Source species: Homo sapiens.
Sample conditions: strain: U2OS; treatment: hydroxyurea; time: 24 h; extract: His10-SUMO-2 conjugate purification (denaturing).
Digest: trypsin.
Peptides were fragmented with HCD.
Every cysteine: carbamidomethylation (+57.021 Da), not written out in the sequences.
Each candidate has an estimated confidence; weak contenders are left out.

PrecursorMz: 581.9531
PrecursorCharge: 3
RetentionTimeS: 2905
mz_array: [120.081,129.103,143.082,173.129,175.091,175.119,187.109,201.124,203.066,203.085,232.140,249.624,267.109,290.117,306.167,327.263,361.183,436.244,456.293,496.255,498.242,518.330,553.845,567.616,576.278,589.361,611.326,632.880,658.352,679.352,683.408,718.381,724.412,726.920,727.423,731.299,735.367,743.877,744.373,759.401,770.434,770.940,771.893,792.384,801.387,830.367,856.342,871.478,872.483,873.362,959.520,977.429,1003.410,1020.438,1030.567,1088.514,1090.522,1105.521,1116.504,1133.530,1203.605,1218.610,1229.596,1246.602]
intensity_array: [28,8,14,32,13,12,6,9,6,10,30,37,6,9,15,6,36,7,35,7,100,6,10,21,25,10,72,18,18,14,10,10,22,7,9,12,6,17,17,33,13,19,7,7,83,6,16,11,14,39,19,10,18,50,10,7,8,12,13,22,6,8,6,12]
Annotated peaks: imm. F (120.081), b1 (143.082), y1 (175.119), y2 (232.140), y4++ (249.624), HE internal (267.109), y5++ (306.167), y3 (361.183), y7++ (436.244), y12+++ (496.255), y4 (498.242), prec-NH3+++ (576.278), y5 (611.326), y11++ (679.352), y6 (724.412), y12-NH3++ (735.367), y12++ (743.877), y12++ isotope (744.373), y13-H2O++ (792.384), y13++ (801.387), b7-NH3 (856.342), y7 (871.478), b7 (873.362), b8-NH3 (1003.410), b8 (1020.438), a9 (1105.521), b9-NH3 (1116.504), b9 (1133.530), a10 (1218.610), b10 (1246.602)
Putative peptide: [Carbamyl]-VDENRSEFLLHEGR (confidence 99%)
PTMs: carbamylation on the N-terminus; Matched intensity: 64%; Bonds covered: 10 of 13; Source protein: AT-rich interactive domain-containing protein 1B (ARID1B, Q8NFD5); Residues: 2278-2291; Organism: Homo sapiens; Precursor neutral mass: 1742.837 Da; Residues the ladder does not order: N4-E7